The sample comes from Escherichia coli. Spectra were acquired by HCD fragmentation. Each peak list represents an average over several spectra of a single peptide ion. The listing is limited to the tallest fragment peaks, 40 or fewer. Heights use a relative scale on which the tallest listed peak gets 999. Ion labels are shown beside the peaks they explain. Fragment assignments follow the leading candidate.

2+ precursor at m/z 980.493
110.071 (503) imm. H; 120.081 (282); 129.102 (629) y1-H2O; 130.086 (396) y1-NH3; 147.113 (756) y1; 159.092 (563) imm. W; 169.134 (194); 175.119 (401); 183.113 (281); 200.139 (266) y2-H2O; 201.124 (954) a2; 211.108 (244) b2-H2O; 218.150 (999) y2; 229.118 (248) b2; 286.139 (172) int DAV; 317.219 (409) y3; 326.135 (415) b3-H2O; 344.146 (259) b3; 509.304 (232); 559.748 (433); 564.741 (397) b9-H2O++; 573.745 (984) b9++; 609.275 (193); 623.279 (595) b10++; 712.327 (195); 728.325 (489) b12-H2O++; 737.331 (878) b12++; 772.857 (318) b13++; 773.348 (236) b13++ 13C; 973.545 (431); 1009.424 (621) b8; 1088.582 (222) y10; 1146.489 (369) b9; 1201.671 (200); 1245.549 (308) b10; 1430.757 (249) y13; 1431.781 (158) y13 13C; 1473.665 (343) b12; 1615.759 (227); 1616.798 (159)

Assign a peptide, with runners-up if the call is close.
EVDWTQLDHVIDAVVAK and a sodium ion in place of a proton (+21.982 Da), position not fixed by the fragments
Confidence in the match: very strong, 99%